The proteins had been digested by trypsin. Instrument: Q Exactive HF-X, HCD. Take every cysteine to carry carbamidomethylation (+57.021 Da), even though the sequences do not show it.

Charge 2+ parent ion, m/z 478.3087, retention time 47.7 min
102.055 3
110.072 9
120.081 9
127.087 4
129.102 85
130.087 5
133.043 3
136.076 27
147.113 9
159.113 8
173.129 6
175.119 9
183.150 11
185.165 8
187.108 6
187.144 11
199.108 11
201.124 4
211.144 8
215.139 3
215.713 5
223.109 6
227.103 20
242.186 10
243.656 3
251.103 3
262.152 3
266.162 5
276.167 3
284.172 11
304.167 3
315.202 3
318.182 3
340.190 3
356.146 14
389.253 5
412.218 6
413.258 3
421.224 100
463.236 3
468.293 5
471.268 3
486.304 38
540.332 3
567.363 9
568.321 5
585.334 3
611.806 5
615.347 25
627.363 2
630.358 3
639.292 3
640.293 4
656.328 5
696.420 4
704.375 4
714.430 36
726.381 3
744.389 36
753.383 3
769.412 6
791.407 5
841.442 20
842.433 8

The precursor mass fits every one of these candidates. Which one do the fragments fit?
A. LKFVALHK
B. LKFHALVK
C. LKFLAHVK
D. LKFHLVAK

Candidate A. Counting the matched b and y ions gives 7 for A, 5 for B, 5 for C and 5 for D.

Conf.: almost certain
Labelled peaks: 110.072 = imm. H | 120.081 = imm. F | 129.102 = y1-H2O | 130.087 = y1-NH3 | 147.113 = y1 | 242.186 = b2 | 266.162 = y2-H2O | 284.172 = y2 | 389.253 = b3 | 468.293 = y4 | 567.363 = y5 | 714.430 = y6